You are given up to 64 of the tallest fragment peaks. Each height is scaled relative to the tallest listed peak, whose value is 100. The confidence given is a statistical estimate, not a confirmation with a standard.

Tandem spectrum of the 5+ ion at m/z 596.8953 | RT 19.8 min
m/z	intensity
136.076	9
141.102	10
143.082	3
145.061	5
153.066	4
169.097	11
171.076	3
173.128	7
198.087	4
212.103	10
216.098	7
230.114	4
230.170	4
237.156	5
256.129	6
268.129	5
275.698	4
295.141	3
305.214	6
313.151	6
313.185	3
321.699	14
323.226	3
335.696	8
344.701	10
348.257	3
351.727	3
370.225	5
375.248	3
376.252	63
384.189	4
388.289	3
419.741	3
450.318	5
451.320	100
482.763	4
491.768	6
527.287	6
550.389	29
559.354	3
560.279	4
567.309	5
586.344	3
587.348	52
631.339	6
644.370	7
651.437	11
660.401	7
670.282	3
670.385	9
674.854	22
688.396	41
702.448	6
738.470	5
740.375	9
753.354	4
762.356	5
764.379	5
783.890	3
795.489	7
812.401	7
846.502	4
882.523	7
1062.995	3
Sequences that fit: no reliable match

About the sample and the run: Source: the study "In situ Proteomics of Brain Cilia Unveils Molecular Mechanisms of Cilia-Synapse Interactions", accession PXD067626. Sample organism: Mus musculus. Sample details: extract: streptavidin-enriched biotinylated proteins; fraction: fraction 5. Peptides were generated by digestion with trypsin. Fragmentation was carried out by HCD.